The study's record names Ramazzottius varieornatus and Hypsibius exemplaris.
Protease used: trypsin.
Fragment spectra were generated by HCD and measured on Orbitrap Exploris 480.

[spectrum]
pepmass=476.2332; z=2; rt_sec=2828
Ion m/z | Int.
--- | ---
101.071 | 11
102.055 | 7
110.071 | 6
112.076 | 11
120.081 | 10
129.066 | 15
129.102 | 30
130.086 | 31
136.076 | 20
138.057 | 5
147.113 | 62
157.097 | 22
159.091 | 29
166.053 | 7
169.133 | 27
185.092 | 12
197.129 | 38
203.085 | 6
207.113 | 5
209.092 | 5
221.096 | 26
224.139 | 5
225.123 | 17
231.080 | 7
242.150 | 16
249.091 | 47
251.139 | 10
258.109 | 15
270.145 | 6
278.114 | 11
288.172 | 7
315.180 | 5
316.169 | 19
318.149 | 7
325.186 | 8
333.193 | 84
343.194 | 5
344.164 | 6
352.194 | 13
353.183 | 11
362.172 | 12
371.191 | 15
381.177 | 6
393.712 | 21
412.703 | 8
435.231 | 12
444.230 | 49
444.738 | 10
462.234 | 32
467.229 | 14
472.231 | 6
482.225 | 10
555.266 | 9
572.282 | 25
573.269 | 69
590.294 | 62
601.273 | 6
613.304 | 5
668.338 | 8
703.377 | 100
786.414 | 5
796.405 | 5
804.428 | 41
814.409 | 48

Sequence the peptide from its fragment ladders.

Taking the precursor at m/z 476.2332 with its charge of 2+, we get a neutral mass of 950.452 Da.

y ions: C-terminus first, starting mass water plus a proton (19.018):
y1 147.113: +128.095 = K
y2 333.193: +186.080 = W
y3 462.234: +129.041 = E
y4 590.294: +128.060 = Q
y5 703.377: +113.083 = L/I
y6 804.428: +101.051 = T
Interval from the last y ion to the full peptide (MH+): 147.03 = M(+15.99)

Reading the b ions from the N-terminus, with a proton (1.007) as the start:
b2 249.091: +248.084 = a gap (could be M(+15.99) + T, in either order)
b3 362.172: +113.081 = L/I

With a calculated mass of 950.453 Da, M[Oxidation]TLQEWK is the matched peptide. The masses do not tell L from I, so that choice is not read from the ladders.

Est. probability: 99%
Peaks accounted for: Q immonium at 101.07 | E immonium at 102.06 | y1-H2O at 129.10 | y1-NH3 at 130.09 | y1 at 147.11 | W immonium at 159.09 | b2-CH4SO at 185.09 | a2 at 221.10 | b2-H2O at 231.08 | int(LQ) at 242.15 | b2 at 249.09 | int(QE) at 258.11 | y2-H2O at 315.18 | y2-NH3 at 316.17 | y2 at 333.19 | b3-H2O at 344.16 | y5++ at 352.19 | int(LQE-H2O) at 353.18 | b3 at 362.17 | int(LQE) at 371.19 | y6-H2O++ at 393.71 | y3 at 462.23 | parent-H2O++ at 467.23 | y4-H2O at 572.28 | y4-NH3 at 573.27 | y4 at 590.29 | y5 at 703.38 | y6-H2O at 786.41 | y6 at 804.43